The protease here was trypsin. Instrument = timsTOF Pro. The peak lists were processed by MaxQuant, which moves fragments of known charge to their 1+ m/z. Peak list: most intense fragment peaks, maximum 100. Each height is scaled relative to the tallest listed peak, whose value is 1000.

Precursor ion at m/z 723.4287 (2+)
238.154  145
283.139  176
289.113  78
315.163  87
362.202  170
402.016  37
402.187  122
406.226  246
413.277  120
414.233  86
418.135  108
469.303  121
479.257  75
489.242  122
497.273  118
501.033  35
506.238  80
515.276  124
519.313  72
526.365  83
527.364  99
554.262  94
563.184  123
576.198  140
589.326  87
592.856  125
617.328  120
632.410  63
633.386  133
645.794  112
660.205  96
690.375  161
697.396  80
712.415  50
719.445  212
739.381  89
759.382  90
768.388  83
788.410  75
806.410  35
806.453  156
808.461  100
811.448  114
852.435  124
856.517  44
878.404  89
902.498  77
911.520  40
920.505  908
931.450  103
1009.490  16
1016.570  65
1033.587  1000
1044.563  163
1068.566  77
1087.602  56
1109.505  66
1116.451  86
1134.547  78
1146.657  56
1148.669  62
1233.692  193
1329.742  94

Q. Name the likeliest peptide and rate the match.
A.
- VLSILNSSILTSAK (99%)

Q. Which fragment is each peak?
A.
  1033.587 y10
  920.505 y9
  406.226 y4
  1233.692 y12
  806.453 y8
  413.277 b4
  1329.742 y13-NH3
  526.365 b5
  289.113 internal NSS
  902.498 y9-H2O
  519.313 y5
  1016.570 y10-NH3
  632.410 y6
  1146.657 y11